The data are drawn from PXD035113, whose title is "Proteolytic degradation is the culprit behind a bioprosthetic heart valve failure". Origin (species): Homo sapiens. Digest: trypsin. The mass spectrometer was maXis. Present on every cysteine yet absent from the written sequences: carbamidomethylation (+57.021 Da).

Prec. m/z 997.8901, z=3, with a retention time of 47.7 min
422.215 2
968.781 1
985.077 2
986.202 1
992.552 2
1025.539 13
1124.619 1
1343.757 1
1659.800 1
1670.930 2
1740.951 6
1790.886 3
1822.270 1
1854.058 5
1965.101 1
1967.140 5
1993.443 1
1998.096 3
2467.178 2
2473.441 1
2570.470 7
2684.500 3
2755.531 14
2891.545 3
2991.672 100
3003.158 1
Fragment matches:
* 1025.539 = y9
* 2473.441 = y22
* 2570.470 = y23 +P
* 2684.500 = y24 +N
* 2755.531 = y25 +A
* 422.215 = b4
* 1740.951 = b16
* 1854.058 = b17 +L
* 1967.140 = b18 +I
* 1343.757 = b25-H2O 2+
* 2991.672 = precursor
Possible sequences:
1) VHANPLLIDVVTYLVALIPEPSAQQLR with a sodium ion in place of a proton (+21.982 Da); the site is not settled (confidence 40%)
Precursor neutral mass: 2990.648 Da